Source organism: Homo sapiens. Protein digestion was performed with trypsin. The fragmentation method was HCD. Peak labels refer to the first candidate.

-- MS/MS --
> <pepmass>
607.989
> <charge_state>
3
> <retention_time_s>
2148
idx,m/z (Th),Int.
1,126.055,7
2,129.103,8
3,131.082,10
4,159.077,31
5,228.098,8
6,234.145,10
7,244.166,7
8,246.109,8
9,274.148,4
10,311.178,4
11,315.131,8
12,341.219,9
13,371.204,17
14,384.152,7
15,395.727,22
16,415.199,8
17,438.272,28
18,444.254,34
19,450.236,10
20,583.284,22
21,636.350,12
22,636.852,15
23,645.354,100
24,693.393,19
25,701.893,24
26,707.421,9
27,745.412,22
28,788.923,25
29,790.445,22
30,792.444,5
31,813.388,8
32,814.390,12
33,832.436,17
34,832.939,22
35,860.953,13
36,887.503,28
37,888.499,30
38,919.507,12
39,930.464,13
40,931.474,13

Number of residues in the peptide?
It has 18 residues.

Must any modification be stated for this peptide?
No modifications to list.

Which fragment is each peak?
y2 +SK (234.145), y3 +H (371.204), y5 +PD (583.284), y12²⁺ (645.354), y13²⁺ +L (701.893), y14²⁺ +S (745.412), y15²⁺ +S (788.923), y16²⁺ +S (832.436), y17²⁺ +G (860.953), b2 +TG (159.077), b3 +S (246.109), y1-H2O (129.103), y12-H2O²⁺ (636.350), b3-H2O (228.098), b4-H2O (315.131), a2 (131.082), y12-H2O²⁺+i (636.852), y16²⁺+i (832.939)

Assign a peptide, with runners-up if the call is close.
TGSSSLPGRPSVIPDHSK (confident, 99%)

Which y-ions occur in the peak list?
y2, y3, y5, y12, y13, y14, y15, y16 and y17.

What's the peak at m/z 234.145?
The identity of the m/z 234.145 peak is y2: the last 2 residues (SK), charge 1+.

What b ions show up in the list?
b2 and b3.